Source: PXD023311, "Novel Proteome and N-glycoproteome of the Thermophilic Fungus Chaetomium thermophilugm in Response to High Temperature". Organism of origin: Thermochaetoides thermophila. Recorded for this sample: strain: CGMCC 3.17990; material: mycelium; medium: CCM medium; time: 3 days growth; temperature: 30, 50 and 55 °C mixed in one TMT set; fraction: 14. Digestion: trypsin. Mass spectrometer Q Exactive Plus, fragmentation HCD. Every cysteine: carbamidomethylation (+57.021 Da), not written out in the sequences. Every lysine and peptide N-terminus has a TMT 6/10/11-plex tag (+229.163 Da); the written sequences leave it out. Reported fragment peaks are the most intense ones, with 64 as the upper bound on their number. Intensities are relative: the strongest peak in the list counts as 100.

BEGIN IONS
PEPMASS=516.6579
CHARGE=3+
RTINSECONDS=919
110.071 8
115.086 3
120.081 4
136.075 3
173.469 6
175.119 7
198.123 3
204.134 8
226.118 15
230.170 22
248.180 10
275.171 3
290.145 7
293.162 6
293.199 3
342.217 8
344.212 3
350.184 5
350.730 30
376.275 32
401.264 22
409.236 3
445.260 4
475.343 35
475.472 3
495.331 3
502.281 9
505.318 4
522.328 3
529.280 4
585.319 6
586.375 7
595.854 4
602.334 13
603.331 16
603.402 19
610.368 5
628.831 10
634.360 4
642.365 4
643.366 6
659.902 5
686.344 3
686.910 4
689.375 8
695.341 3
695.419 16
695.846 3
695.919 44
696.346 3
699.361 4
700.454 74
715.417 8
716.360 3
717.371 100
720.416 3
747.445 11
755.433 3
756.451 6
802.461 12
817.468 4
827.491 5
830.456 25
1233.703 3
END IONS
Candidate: VKDLEEK, probability 90%
PTMs: only the fixed ones | Formula: C61[13C]12H125N12[15N]3O20 | Precursor error: -1.3 ppm | Backbone bonds with an ion: 5 of 6 | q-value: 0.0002 | Protein match: Nuclear distribution protein (CTHT_0010570, G0S0M7) | Organism: Chaetomium thermophilum | Measured neutral mass: 1546.952 Da
Peak labels: intact tag (230.170), y1 (376.275), b3^2+ (401.264), y2 (505.318), b5^2+ (522.328), y6^2+ (610.368), y3 (634.360), y4 (747.445)